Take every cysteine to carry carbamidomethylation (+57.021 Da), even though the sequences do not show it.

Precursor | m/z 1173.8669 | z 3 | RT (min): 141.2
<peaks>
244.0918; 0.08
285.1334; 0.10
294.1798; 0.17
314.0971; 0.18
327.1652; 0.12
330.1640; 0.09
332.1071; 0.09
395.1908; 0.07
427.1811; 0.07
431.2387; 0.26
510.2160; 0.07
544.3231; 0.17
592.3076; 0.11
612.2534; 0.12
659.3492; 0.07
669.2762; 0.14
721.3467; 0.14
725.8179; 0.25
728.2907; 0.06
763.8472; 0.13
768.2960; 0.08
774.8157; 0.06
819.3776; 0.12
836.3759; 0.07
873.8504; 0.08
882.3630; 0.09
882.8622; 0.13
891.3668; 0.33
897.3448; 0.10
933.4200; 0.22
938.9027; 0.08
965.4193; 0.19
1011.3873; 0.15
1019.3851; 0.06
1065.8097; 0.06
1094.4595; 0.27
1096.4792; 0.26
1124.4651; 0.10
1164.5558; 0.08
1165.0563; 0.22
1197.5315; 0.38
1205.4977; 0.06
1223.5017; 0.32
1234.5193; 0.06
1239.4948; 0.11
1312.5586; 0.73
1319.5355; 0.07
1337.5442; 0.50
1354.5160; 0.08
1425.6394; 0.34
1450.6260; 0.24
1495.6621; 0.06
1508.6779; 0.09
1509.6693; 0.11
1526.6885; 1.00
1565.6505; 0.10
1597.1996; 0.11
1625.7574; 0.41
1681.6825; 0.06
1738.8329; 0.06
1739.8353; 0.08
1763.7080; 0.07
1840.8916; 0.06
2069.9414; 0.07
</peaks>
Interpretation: PTQPPAEDEEENIDDTLVTIDTYNCDLHFK
Reliability: 50%
Other candidates: TPQPPAEDEEENIDDTLVTIDTYNCDLHFK - 25%
Fragment assignments, assuming the first:
244.0918  internal EN
285.1334  internal HF
294.1798  y2
314.0971  internal DDT-H2O
327.1652  b3
330.1640  internal DTL
332.1071  internal DDT
395.1908  internal PPAE
431.2387  y3
510.2160  internal PPAED
544.3231  y4
592.3076  b6
659.3492  y5
721.3467  b7
763.8472  y12^2
819.3776  y6
836.3759  b8
933.4200  y7
965.4193  b9
1094.4595  b10
1096.4792  y8
1197.5315  y9
1205.4977  b11-H2O
1223.5017  b11
1312.5586  y10
1319.5355  b12-H2O
1337.5442  b12
1425.6394  y11
1450.6260  b13
1508.6779  y12-H2O
1509.6693  y12-NH3
1526.6885  y12
1565.6505  b14
1597.1996  y27^2
1625.7574  y13
1738.8329  y14
1739.8353  y14 iso1
1763.7080  b16-H2O
2069.9414  y17

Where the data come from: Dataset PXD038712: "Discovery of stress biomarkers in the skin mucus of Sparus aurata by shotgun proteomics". In terms of species, the sample is from Sparus aurata. Sample details: material: skin mucus; treatment: repeated net-handling. Enzymatic digestion was performed using trypsin. The mass spectrometer was Q Exactive.